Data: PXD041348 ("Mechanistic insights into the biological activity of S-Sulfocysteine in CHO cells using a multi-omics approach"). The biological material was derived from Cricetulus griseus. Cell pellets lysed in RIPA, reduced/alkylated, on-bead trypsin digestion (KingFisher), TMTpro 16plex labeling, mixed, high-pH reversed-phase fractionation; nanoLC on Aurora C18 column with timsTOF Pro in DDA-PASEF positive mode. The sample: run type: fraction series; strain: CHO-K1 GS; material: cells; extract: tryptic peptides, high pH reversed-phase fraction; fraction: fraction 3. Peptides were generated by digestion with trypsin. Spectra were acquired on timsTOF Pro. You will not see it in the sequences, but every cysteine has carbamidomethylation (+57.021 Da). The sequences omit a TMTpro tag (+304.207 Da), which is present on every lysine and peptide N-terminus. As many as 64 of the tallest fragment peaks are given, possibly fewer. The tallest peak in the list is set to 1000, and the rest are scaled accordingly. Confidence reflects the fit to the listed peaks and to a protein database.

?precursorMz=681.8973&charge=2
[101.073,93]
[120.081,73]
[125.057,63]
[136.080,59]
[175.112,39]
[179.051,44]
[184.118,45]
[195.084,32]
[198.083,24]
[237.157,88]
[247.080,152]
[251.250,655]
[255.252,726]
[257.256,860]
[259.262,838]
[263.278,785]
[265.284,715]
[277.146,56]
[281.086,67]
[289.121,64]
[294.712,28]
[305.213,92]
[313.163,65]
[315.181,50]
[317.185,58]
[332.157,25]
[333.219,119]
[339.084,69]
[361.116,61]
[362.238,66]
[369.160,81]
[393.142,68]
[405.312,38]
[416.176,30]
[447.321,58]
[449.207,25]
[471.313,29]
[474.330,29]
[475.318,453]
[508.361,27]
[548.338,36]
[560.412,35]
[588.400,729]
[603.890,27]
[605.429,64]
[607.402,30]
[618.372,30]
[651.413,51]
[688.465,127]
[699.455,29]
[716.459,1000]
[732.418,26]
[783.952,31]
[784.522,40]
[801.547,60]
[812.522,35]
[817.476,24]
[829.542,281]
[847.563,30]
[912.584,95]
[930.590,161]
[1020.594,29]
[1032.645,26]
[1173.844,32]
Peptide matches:
1. GLLQLTTQNA 99%
Formula: C53[13C]7H104N14[15N]2O19; Theoretical neutral mass: 1361.7839 Da; Share of listed intensity explained: 33%; Backbone bonds with an ion: 7 of 9; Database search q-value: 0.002; Precursor neutral mass: 1361.780 Da; Order taken from the database: Q8-A10
Annotated peaks: 332.16 = y3, 362.24 = b1, 475.32 = b2, 588.40 = b3, 716.46 = b4, 829.54 = b5, 930.59 = b6, 416.18 = y4-NH3, 812.52 = b5-NH3, 912.58 = b6-H2O, 447.32 = a2, 560.41 = a3, 688.47 = a4, 801.55 = a5, 305.21 = intact tag